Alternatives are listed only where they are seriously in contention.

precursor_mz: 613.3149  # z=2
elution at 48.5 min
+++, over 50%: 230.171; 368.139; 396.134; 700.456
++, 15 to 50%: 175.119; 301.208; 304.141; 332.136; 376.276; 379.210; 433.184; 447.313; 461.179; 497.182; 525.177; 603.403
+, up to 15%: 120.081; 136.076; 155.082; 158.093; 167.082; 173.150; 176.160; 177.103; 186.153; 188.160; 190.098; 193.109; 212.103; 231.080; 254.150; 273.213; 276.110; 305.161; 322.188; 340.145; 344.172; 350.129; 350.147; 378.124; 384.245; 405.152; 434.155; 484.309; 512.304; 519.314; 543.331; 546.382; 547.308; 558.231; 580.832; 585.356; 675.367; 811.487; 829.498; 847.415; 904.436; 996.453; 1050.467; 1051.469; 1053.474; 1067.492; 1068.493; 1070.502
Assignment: [TMT6plex]-PGYQGDGFR
Chance of being right: 85%
Next best: -
Mods: a TMT 6/10/11-plex tag on the N-terminus; Monoisotopic mass: 1224.6090 Da; Explained intensity: 22%; Neutral mass: 1224.615 Da; Stretches of unproven order: P1-G2, G5-D6
Peaks accounted for:
120.081  immonium F
136.076  immonium Y
158.093  y1-NH3
175.119  y1
230.171  cleaved tag
305.161  y2-NH3
322.188  y2
379.210  y3
384.245  b2
519.314  a3
547.308  b3
675.367  b4
847.415  b6
904.436  b7

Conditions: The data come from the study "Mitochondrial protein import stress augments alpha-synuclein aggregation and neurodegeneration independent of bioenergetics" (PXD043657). Sample: Mus musculus. Sample conditions: material: spinal cord, Triton X-100 insoluble fraction; extract: 0.5% Triton X-100 insoluble fraction. Peptides were generated by digestion with trypsin. Instrument used: Orbitrap Fusion Lumos.